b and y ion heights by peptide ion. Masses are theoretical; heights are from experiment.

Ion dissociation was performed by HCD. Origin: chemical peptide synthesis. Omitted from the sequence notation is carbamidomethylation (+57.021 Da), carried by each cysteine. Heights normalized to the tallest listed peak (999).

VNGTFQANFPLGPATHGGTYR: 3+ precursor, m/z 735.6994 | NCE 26
175.119 20 y1
214.119 180 b2
271.140 80 b3
345.670 20 y6++
372.188 70 b4
396.193 30 y7++
480.238 170 y9++
496.251 20 y4
508.749 290 y10++
519.256 30 b5
553.273 120 y5
565.291 50 y11++
613.817 999 y12++
647.315 50 b6
687.352 370 y13++
690.332 110 y6
718.352 80 b7
744.373 310 y14++
779.892 579 y15++
791.379 60 y7
826.913 40 b16++
832.395 20 b8
843.921 330 y16++
862.417 30 y8
917.455 390 y17++
959.469 200 y9
967.979 70 y18++
979.463 50 b9
996.490 280 y19++
1016.491 210 y10
1053.511 70 y20++
1129.575 60 y11
1226.628 310 y12
1373.696 30 y13
1487.739 20 y14
1558.776 20 y15

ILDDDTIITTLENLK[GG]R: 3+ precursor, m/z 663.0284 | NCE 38
175.119 190 y1
227.175 190 b2
342.202 50 b3
417.257 130 y2
457.229 20 b4
530.341 120 y3
544.807 20 y8++
572.256 30 b5
644.384 390 y4
673.304 240 b6
773.426 689 y5
786.388 110 b7
886.510 420 y6
987.558 529 y7
1088.606 999 y8
1201.690 579 y9
1314.774 90 y10

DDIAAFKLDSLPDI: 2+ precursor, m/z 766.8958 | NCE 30
132.102 10 y1
231.061 40 b2
247.129 80 y2
344.145 100 b3
344.182 999 y3
415.182 100 b4
457.266 30 y4
486.219 130 b5
633.288 60 b6
874.467 40 b8
900.504 40 y8
989.494 50 b9
1047.572 50 y9
1076.526 50 b10
1118.609 50 y10
1189.610 140 b11
1401.690 10 b13

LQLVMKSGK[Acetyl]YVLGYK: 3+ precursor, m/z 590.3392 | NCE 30
147.113 50 y1
242.150 400 b2
310.176 30 y2
355.234 70 b3
367.198 90 y3
480.282 80 y4
579.350 40 y5
592.837 190 y10++
658.358 380 y11++
707.892 320 y12++
742.413 60 y6
764.434 999 y13++
828.463 90 y14++
912.519 10 y7
969.540 80 y8
1056.572 250 y9
1184.667 70 y10
1315.708 60 y11

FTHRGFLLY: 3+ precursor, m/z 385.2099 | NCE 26
182.081 899 y1
249.123 30 b2
295.165 30 y2
300.156 10 b5++
373.690 410 b6++
430.232 999 b7++
486.774 250 b8++
542.283 20 b4
599.305 30 b5
746.373 290 b6
859.457 699 b7

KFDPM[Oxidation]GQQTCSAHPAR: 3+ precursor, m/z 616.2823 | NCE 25
343.209 428 y3
391.198 571 b3
480.268 285 y4
638.337 143 y6
728.825 999 y13++
752.819 143 b13++
786.338 285 y14++
798.368 285 y7
859.872 285 y15++

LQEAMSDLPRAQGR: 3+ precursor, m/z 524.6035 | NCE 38
175.119 90 y1
232.140 20 y2
242.150 190 b2
342.699 130 y6++
360.199 20 y3
371.193 40 b3
399.241 999 y7++
431.236 60 y4
456.754 70 y8++
500.270 260 y9++
565.790 260 y10++
601.309 549 y11++
665.830 889 y12++
684.390 20 y6
729.860 100 y13++
797.474 20 y7
999.533 10 y9

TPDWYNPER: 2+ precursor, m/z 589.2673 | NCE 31
175.119 270 y1
199.108 210 b2
304.162 20 y2
314.135 300 b3
401.214 420 y3
432.704 30 y6++
515.257 460 y4
538.743 869 y8++
663.277 30 b5
678.321 999 y5
777.320 20 b6
864.400 779 y6
979.427 859 y7
1076.480 130 y8

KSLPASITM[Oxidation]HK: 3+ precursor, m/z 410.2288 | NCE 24
147.113 70 y1
213.639 30 b4++
249.158 20 b5++
266.631 120 y4++
284.172 110 y2
292.674 30 b6++
323.173 140 y5++
329.218 180 b3
366.689 180 y6++
402.208 10 y7++
426.271 140 b4
431.207 140 y3
450.734 679 y8++
497.308 260 b5
507.276 120 y9++
532.255 999 y4
541.787 40 b10++
550.792 290 y10++
584.340 440 b6
645.339 230 y5
697.424 50 b7
732.371 280 y6
803.408 70 y7
900.461 110 y8

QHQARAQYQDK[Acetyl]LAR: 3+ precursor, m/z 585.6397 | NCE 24
175.119 20 y1
246.156 10 y2
266.125 90 b2
359.240 20 y3
394.183 20 b3
468.251 50 y7++
492.244 20 b8++
529.346 70 y4
556.273 20 b9++
644.373 120 y5
645.849 80 y10++
681.368 320 y11++
745.397 999 y12++
772.431 90 y6
813.927 30 y13++
935.495 80 y7

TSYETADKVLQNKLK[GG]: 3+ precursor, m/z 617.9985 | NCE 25
189.087 250 b2
261.156 100 y1
352.150 40 b3
372.722 20 y5++
374.240 40 y2
429.264 20 y6++
481.193 50 b4
498.238 20 b9++
502.335 30 y3
542.846 20 y8++
600.359 60 y9++
616.378 100 y4
618.809 30 b11++
635.878 210 y10++
686.401 669 y11++
744.436 80 y5
750.923 609 y12++
796.420 10 b14++
832.454 999 y13++
857.520 80 y6
875.970 170 y14++
896.400 20 b8
956.589 30 y7
995.468 50 b9
1108.552 10 b10